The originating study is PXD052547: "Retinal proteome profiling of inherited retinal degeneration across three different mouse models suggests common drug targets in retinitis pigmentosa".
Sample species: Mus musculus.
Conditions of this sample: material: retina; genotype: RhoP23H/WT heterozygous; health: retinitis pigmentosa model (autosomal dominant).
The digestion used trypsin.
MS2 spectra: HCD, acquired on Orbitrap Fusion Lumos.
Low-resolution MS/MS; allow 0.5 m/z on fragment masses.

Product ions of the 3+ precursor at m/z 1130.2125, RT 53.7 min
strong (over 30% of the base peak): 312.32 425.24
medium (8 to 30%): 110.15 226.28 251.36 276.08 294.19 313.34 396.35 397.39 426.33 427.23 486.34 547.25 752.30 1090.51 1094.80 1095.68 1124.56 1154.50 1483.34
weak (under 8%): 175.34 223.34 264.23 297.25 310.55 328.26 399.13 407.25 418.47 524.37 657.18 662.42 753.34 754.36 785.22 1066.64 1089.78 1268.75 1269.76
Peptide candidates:
- SSHLPTEVTEKPQ[Deamidated]AVPVSFEFSEAKDENER (uncertain)
- SSHLPTEVTEKPQAVPVSFEFSEAKDENER with an M+1 precursor (outside chance)
Precursor neutral mass: 3387.616 Da
Peaks accounted for (top candidate):
| m/z | ion |
|---|---|
| 547.25 | y4 |
| 662.42 | y5 +D |
| 1090.51 | y19++ |
| 1154.50 | y20++ +K |
| 1269.76 | y22++ +TE |
| 425.24 | b4 |
| 752.30 | b7 +PTE |
| 294.19 | b3-H2O |
| 407.25 | b4-H2O |
| 312.32 | b6++ or b3 |
| 1124.56 | precursor-H2O+++ |
| 110.15 | imm. H |